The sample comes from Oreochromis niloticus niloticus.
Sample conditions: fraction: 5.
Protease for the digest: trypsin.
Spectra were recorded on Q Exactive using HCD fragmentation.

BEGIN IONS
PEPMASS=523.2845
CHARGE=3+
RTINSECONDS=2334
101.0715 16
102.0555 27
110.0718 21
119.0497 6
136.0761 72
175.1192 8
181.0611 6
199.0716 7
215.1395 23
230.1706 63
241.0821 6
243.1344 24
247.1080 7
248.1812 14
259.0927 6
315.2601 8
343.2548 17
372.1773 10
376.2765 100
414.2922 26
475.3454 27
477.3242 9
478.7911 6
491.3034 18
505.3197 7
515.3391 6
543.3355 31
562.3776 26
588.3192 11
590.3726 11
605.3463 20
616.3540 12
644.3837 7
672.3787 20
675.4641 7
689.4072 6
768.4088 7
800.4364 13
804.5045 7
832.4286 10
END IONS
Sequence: (tmt)-IAEEQYNDK(tmt) (prob. 99%)
Mods: a TMT 6/10/11-plex tag on the N-terminus and a TMT 6/10/11-plex tag on K9
Elemental formula: C63[13C]8H112N14[15N]2O23
Monoisotopic mass: 1566.8295 Da
Share of listed intensity explained: 65%
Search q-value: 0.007
From protein: Endoplasmin (HSP90B1, A0A669BCF4)
Position in protein: 479-487
Measured neutral mass: 1566.832 Da
Fragment matches: immonium Q at 101.0715, immonium E at 102.0555, immonium Y at 136.0761, whole tag at 230.1706, internal-EE-H2O at 241.0821, internal-EE at 259.0927, a1 at 315.2601, b1 at 343.2548, y1 at 376.2765, b2 at 414.2922, y2 at 491.3034, a3 at 515.3391, b3 at 543.3355, y3-NH3 at 588.3192, y3 at 605.3463, a4 at 644.3837, b4 at 672.3787, y4 at 768.4088, b5 at 800.4364